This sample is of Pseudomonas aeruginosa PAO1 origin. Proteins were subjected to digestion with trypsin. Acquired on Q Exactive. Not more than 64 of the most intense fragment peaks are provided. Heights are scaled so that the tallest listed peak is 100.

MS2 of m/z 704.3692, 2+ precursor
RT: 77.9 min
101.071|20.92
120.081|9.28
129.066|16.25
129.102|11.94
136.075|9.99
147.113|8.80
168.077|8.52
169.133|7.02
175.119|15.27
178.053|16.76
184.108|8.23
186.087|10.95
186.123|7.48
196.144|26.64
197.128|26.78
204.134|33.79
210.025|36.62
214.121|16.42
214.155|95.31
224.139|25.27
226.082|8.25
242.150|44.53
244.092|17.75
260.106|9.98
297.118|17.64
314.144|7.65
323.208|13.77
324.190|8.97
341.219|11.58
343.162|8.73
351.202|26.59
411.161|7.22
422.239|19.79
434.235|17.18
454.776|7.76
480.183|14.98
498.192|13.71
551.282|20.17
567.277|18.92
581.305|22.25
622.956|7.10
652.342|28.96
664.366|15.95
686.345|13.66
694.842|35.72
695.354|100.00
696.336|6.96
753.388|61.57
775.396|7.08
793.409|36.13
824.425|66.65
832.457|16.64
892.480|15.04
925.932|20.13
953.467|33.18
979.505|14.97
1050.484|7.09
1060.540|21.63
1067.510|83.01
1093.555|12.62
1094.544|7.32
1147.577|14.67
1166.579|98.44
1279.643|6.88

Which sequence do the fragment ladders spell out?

Charge 2+ and m/z 704.3692 put the neutral mass of the precursor at 1406.724 Da.

y ions, from the C-terminus, starting at water plus a proton (19.018):
y1 175.119: +156.101 = R
y? 434.235: +259.116 = a gap (could be C(+57.02) + V, or K + M, or M + Q, in either order)
y? 581.305: +147.070 = F
y? 652.342: +71.037 = A
y? 753.388: +101.046 = T
y? 824.425: +71.037 = A
y? 953.467: +129.042 = E
y? 1067.510: +114.043 = N
y? 1166.579: +99.069 = V
MH+ - last y ion: 241.15 = a gap (could be L/I + Q, in either order)

Here is the b series, read from the N-terminus and starting from a proton (1.007):
b2 242.150: +241.143 = a gap (could be L/I + Q, in either order)
b3 341.219: +99.069 = V

Together the steps give [241.143]VNEATAF[259.116]R, with each open stretch written as its mass.

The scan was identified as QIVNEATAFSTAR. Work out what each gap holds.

- QI: calculated 241.143, observed 241.143
- STA: calculated 259.117, observed 259.116
The whole peptide comes to 1406.715 Da, against 1406.724 measured.

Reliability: high, 90%
Matched peaks: precursor-H2O++ (695.354); y(11) (1166.579); a(2) (214.155); y(10) (1067.510); y(8) (824.425); y(7) (753.388); b(2) (242.150); y(9) (953.467); y(6) (652.342); b(2)-H2O (224.139); y(5) (581.305); a(1) (101.071); b(5)-NH3 (567.277); int NE (244.092); y(4) (434.235); y(1) (175.119); b(3)-H2O (323.208); b(3) (341.219); imm. F (120.081); b(3)-NH3 (324.190); int VNE (343.162); int NE-H2O (226.082); y(10)-NH3 (1050.484)